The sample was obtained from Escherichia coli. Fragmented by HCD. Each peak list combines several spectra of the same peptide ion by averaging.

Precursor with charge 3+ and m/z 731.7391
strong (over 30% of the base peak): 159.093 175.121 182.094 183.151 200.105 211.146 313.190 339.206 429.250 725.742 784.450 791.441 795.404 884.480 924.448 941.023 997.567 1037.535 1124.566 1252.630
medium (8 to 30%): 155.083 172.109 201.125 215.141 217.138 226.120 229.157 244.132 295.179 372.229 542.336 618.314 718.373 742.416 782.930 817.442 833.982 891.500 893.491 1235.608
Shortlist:
- QAILWQDLDRVLAEIGPQK	90%
Elemental formula: C99H161N27O29
Bonds covered: 8 of 18
Order not fixed by the main ion series: Q1-A2, Q6-L12, A13-E14, P17-K19
Fragment ions: 155.083 (int(GP)), 159.093 (imm(W)), 172.109 (a2), 182.094 (b2-18), 200.105 (b2), 226.120 (int(PQ)), 295.179 (b3-18), 313.190 (b3), 372.229 (y3), 429.250 (y4), 542.336 (y5), 725.742 (p-18(3+)), 742.416 (y7), 782.930 (y14-17(2+)), 791.441 (y14(2+)), 817.442 (b14-18(2+)), 884.480 (y15(2+)), 941.023 (y16(2+)), 997.567 (y17(2+))